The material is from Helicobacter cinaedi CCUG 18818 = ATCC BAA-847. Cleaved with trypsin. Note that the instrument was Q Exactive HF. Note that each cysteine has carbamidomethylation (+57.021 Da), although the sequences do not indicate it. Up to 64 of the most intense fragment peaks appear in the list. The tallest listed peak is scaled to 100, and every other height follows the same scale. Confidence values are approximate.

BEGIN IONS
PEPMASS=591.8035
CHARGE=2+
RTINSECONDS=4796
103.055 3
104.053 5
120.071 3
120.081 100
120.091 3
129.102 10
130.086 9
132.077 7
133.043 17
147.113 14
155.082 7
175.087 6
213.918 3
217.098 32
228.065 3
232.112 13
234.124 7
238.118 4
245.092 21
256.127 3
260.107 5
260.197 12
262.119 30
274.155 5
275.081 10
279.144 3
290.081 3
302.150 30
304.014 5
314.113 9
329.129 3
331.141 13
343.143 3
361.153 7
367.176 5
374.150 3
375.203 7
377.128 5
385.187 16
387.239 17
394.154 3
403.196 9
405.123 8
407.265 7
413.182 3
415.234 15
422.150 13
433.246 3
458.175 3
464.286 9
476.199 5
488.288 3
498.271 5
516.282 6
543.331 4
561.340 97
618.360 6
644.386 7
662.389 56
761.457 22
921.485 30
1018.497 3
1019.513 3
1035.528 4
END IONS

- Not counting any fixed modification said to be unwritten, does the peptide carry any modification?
  No, none to report.

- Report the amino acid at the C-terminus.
  Lysine, K.

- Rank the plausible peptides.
  FNCVTPGFIK
Estimated confidence: 99%
Competing matches: -

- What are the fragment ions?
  [(120.081, "imm(F)"), (561.340, "y(5)"), (662.389, "y(6)"), (262.119, "b(2)"), (921.485, "y(8)"), (302.150, "internal PGF"), (761.457, "y(7)"), (245.092, "b(2)-17"), (133.043, "imm(C(cam))"), (415.234, "internal PGFI"), (147.113, "y(1)"), (232.112, "internal CV-28"), (422.150, "b(3)"), (260.197, "y(2)"), (275.081, "internal NC"), (129.102, "y(1)-18"), (403.196, "internal TPGF"), (464.286, "y(4)"), (130.086, "y(1)-17"), (405.123, "b(3)-17"), (361.153, "internal CVT"), (407.265, "y(3)"), (155.082, "internal PG"), (234.124, "a(2)"), (260.107, "internal CV"), (238.118, "internal TPG-18"), (1035.528, "y(9)"), (343.143, "internal CVT-18"), (394.154, "a(3)"), (374.150, "internal NCV"), (256.127, "internal TPG")]

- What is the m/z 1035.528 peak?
  m/z 1035.528 is y(9): the last 9 residues (NCVTPGFIK), charge 1+.

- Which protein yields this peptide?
  3-oxoacyl-[acyl-carrier-protein] reductase (fabG, A0AAI8MLH5), residues 180 to 189.